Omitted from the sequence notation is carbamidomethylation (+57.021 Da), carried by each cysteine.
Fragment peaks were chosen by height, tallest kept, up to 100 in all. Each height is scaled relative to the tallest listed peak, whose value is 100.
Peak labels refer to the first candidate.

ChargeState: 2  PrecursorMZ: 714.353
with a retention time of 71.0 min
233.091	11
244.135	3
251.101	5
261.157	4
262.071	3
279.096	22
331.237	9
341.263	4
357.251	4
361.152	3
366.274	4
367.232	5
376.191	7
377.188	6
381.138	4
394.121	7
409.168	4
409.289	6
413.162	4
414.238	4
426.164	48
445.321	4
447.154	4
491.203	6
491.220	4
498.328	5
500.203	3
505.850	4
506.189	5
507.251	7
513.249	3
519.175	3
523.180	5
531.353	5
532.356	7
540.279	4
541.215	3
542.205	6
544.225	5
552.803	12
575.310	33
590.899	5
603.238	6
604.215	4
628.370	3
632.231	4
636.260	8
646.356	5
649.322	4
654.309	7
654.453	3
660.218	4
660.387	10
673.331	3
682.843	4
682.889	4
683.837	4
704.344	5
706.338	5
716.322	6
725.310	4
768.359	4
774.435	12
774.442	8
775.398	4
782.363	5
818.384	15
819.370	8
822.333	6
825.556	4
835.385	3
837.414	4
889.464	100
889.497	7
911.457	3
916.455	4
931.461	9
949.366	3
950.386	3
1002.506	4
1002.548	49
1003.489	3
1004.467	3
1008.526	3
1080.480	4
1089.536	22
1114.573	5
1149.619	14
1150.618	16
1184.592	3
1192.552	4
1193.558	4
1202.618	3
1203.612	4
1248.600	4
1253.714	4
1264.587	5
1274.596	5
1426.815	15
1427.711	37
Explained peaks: 331.237 [y3 +LAK], 531.353 [y5 +SI], 660.387 [y6 +E], 774.435 [y7 +N], 889.464 [y8 +D], 1002.548 [y9 +L], 1149.619 [y10 +F], 575.310 [y10²⁺], 279.096 [b2 +YD], 426.164 [b3 +F], 636.260 [b5-H2O], 1192.552 [b10-H2O], 1193.558 [b10-NH3], 1264.587 [b11-NH3], 251.101 [a2], 1427.711 [precursor], 1150.618 [y10 M+1]
Leading candidate: YDFLDNESILAK
Estimated probability: 99%
Molecular formula: C65H98N14O22; Calculated mass: 1426.6980 Da; Backbone bonds with an ion: 7 of 11; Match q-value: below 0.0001; Organism: Flavobacterium johnsoniae; Order not shown by the fragments: Y1-D2, S8-I9, L10-K12
Likely co-fragmented peptide: LLLSAINNWEQK, charge 2, m/z 714.90; its peaks: 498.328 [b5], 818.384 [y6], 931.461 [y7], 1002.506 [y8], 1089.536 [y9], 1202.618 [y10]

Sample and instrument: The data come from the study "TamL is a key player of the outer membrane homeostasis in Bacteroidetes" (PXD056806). Source species: Flavobacterium johnsoniae. The sample: medium: CYE medium. Digestion was done with trypsin. Instrument = timsTOF Pro.